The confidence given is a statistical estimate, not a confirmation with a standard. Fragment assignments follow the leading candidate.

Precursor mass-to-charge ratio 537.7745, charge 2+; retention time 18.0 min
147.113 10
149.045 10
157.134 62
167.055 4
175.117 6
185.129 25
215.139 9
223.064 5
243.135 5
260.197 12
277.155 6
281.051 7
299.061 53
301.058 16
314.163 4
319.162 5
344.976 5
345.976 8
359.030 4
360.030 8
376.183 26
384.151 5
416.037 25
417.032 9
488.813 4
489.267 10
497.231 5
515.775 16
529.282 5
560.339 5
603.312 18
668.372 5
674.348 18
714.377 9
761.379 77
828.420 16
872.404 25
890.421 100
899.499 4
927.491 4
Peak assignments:
y9: 890.421
y8: 761.379
a2: 157.134
y4: 376.183
y9-H2O: 872.404
b2: 185.129
y6: 603.312
y7: 674.348
y5: 489.267
y1: 147.113
internal LE-CO: 215.139
y3: 319.162
internal LE: 243.135
Best match: ALESANLGGDK
Reliability: firm, 99%
Share of listed intensity explained: 60%
Observed mass: 1073.534 Da
Order not shown by the fragments: A1-L2, G9-D10

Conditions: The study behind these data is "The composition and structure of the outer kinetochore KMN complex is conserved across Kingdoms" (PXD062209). Organism(s): Arabidopsis thaliana. The sample: material: cell suspension culture; extract: GSrhino affinity purification, on-bead digest. The proteins had been digested by trypsin. The instrument in this experiment was Q Exactive.